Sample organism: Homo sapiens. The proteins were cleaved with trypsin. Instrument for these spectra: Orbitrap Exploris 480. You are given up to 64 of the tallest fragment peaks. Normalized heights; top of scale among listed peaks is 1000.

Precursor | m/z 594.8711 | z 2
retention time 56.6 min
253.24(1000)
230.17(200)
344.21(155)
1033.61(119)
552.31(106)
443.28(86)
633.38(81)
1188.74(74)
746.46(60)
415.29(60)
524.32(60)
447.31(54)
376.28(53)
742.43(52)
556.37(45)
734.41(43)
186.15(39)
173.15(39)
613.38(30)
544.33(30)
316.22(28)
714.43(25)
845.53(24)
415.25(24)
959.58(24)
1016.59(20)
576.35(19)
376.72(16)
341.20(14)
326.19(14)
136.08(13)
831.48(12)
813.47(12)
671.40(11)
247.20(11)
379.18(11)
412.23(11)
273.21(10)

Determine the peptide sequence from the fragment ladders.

The precursor m/z of 594.8711 at charge 2+ translates to a neutral mass of 1187.728 Da.

Stepping through the y ions from the C-terminus, beginning from water plus a proton (19.018):
y1 376.28: +357.26 = K(+229.16)
y2 447.31: +71.03 = A
y3 576.35: +129.04 = E
y4 633.38: +57.03 = G
y5 746.46: +113.08 = L/I
y6 845.53: +99.07 = V
Remaining mass between the last y ion and MH+: 343.20 = N with the terminal +229.16

With a proton (1.007) as the starting point, the b ladder from the N-terminus reads:
b1 344.21: +343.20 = N with the terminal +229.16
b2 443.28: +99.07 = V
b3 556.37: +113.09 = L/I
b4 613.38: +57.01 = G
b5 742.43: +129.05 = E
b6 813.47: +71.04 = A
From the end of the b ladder to the whole peptide (MH+, less water): 357.25 = K(+229.16)

Calculated mass 1187.728 Da; matched peptide (tmt)-NVLGEAK(tmt). Caveat: nothing in these steps tells L from I.

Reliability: 99%
Labelled peaks: 230.17 = cleaved tag, 344.21 = b1, 443.28 = b2, 633.38 = y4, 1188.74 = p, 746.46 = y5, 415.29 = a2, 447.31 = y2, 376.28 = y1, 742.43 = b5, 556.37 = b3, 613.38 = b4, 316.22 = a1, 714.43 = a5, 845.53 = y6, 576.35 = y3, 813.47 = b6